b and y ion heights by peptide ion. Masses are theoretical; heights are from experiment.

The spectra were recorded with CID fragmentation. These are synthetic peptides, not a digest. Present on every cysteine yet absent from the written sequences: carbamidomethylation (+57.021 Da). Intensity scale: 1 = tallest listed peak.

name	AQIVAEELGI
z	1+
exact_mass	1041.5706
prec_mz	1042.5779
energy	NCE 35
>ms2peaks
	412.255|0.01 "b4"
	483.293|0.02 "b5"
	560.293|0.02 "y5"
	612.335|0.05 "b6"
	631.330|0.03 "y6"
	730.398|0.02 "y7"
	741.378|0.35 "b7"
	843.482|0.03 "y8"
	854.462|1.00 "b8"
	911.483|0.85 "b9"
$$$$

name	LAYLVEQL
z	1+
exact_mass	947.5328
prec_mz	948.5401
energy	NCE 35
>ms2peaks
	348.192|0.06 "b3"
	389.203|0.02 "y3"
	461.276|0.12 "b4"
	488.271|0.07 "y4"
	560.344|0.36 "b5"
	601.356|0.07 "y5"
	689.387|0.45 "b6"
	764.419|0.20 "y6"
	817.445|1.00 "b7"
	835.456|0.06 "y7"
$$$$

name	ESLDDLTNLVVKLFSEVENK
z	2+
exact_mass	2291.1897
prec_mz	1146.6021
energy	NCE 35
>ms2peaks
	390.198|0.13 "y3"
	445.193|0.09 "b4"
	489.267|0.30 "y4"
	560.220|0.09 "b5"
	618.309|0.13 "y5"
	673.304|0.09 "b6"
	705.341|0.65 "y6"
	720.901|0.09 "b13 2+"
	774.352|0.04 "b7"
	810.454|0.04 "y14 2+"
	837.951|0.04 "b15 2+"
	852.410|0.78 "y7"
	866.996|1.00 "y15 2+"
	888.395|0.09 "b8"
	902.472|0.13 "b16 2+"
	924.509|0.91 "y16 2+"
	965.494|0.78 "y8"
	982.023|0.04 "y17 2+"
	1001.479|0.17 "b9"
	1016.528|0.17 "b18 2+"
	1073.549|0.13 "b19 2+"
	1093.589|0.91 "y9"
	1100.547|0.22 "b10"
	1192.657|0.74 "y10"
	1199.615|0.13 "b11"
	1291.726|0.65 "y11"
	1404.810|0.17 "y12"
	1440.794|0.26 "b13"
	1518.853|0.22 "y13"
	1587.863|0.17 "b14"
	1619.900|0.17 "y14"
	1674.895|0.04 "b15"
	1732.984|0.04 "y15"
$$$$

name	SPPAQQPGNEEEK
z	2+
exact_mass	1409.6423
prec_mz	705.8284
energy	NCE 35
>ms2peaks
	276.155|0.02 "y2"
	282.145|0.02 "b3"
	353.182|0.06 "b4"
	401.682|0.01 "y7 2+"
	405.198|0.02 "y3"
	481.241|0.14 "b5"
	529.741|0.01 "y9 2+"
	534.241|0.03 "y4"
	609.299|0.51 "b6"
	613.786|0.79 "y11 2+"
	648.284|0.06 "y5"
	662.312|0.34 "y12 2+"
	763.373|0.01 "b8"
	802.358|1.00 "y7"
	877.416|0.02 "b9"
	930.416|0.13 "y8"
	1006.459|0.03 "b10"
	1058.475|0.08 "y9"
	1129.512|0.09 "y10"
	1135.501|0.06 "b11"
	1226.565|0.47 "y11"
	1264.544|0.05 "b12"
$$$$

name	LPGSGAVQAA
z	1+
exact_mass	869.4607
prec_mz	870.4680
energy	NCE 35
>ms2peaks
	289.151|0.01 "y3"
	355.198|0.02 "b4"
	388.219|0.02 "y4"
	412.219|0.06 "b5"
	483.256|0.14 "b6"
	516.278|0.03 "y6"
	582.325|0.57 "b7"
	603.310|0.03 "y7"
	660.331|0.23 "y8"
	710.383|0.79 "b8"
	757.384|0.29 "y9"
	781.420|1.00 "b9"
$$$$

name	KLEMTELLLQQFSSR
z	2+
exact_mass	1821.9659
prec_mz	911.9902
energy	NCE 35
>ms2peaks
	262.151|0.01 "y2"
	349.183|0.10 "y3"
	371.229|0.05 "b3"
	496.251|0.18 "y4"
	502.269|0.07 "b4"
	603.317|0.05 "b5"
	624.310|0.39 "y5"
	726.879|0.01 "y12 2+"
	732.360|0.16 "b6"
	752.369|0.77 "y6"
	781.418|0.01 "b13 2+"
	791.401|0.01 "y13 2+"
	845.444|0.31 "b7"
	847.943|0.06 "y14 2+"
	865.453|1.00 "y7"
	958.528|0.48 "b8"
	978.537|0.70 "y8"
	1071.612|0.49 "b9"
	1091.621|0.50 "y9"
	1199.670|0.25 "b10"
	1220.663|0.29 "y10"
	1321.711|0.34 "y11"
	1327.729|0.13 "b11"
	1452.752|0.23 "y12"
	1474.797|0.12 "b12"
	1561.829|0.04 "b13"
	1581.794|0.21 "y13"
	1648.861|0.02 "b14"
	1694.878|0.09 "y14"
$$$$

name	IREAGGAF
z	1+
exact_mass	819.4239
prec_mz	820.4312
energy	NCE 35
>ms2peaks
	270.192|0.23 "b2"
	294.145|0.01 "y3"
	351.166|0.05 "y4"
	399.235|0.30 "b3"
	422.203|0.05 "y5"
	470.272|0.14 "b4"
	527.294|0.15 "b5"
	551.246|0.06 "y6"
	584.315|0.35 "b6"
	655.352|1.00 "b7"
	707.347|0.24 "y7"
$$$$